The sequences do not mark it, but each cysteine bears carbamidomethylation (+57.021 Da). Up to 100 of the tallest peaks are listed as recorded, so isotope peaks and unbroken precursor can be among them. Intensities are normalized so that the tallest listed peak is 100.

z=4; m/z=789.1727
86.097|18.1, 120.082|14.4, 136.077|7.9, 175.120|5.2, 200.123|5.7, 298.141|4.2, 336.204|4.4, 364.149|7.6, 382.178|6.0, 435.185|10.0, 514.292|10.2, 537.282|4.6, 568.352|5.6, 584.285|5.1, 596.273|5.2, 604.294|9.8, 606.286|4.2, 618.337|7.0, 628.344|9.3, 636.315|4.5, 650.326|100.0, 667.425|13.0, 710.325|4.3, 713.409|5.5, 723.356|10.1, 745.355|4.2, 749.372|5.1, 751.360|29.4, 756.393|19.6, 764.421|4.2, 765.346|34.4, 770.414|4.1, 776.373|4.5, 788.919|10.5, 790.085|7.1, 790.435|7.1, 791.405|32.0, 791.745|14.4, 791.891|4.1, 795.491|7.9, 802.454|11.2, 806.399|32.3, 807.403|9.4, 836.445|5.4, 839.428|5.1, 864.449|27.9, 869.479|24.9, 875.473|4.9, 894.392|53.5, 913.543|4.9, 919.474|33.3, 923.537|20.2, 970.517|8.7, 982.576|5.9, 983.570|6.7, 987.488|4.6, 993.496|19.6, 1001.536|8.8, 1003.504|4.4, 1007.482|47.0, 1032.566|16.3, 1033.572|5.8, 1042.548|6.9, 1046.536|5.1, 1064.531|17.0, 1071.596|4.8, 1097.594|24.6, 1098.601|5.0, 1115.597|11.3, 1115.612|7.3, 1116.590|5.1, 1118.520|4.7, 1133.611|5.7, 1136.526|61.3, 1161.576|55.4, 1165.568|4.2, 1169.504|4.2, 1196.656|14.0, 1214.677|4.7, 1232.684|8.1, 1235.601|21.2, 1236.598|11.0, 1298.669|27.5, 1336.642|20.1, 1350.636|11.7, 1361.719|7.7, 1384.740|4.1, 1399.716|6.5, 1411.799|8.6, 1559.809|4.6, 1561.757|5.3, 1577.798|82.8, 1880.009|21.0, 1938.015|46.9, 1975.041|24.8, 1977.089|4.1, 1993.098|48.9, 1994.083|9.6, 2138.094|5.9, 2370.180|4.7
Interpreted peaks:
  604.294 y5
  751.360 y6
  864.449 y7
  993.496 y8
  1064.531 y9
  1161.576 y10
  1042.548 y19^2
  568.352 b5
  667.425 b6
  795.491 b7
  923.537 b8
  1411.799 b13
  1880.009 b17
  1993.098 b18
  1046.536 y9-H2O
  919.474 y16-H2O^2
  1235.601 y22-NH3^2
  298.141 internal PAE
  86.097 imm. L/I
  120.082 imm. F
Call: LRVQAVQQFGGNIKPDQLPAELFEEQAK
Confidence in the match: 90%
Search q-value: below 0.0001 | Protein match: Trigger factor (tig, Q3K9W8) | Protein positions: 314-341 | Taxon: Pseudomonas fluorescens | Residues whose order the peaks leave open: L1-A5, G10-I13, K14-Q17, E24-K28
Another precursor seems to contribute: HVVPGQMGLLTVELEDPTGYGR (3+), giving y1 175.120, b3 336.204, b6 618.337, y6 650.326, b7 749.372, b8 806.399, y8 894.392, y9 1007.482, b10 1032.566, b11 1133.611, y10 1136.526, b12 1232.684, y12 1336.642, b13 1361.719

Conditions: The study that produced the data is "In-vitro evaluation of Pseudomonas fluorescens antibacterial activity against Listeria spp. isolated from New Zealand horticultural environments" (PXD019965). The sample derives from Pseudomonas fluorescens. Pseudomonas fluorescens isolates from an apple packhouse that inhibit Listeria on solid media were profiled by whole-cell lysate proteomics to compare secretion system proteins, especially the type VI secretion system, among strains. Four strains were analysed. Recorded for this sample: material: cells; medium: BHI broth; time: 24 h growth; extract: whole-cell lysate, tryptic digest. Digested with trypsin. MS used: TripleTOF 6600.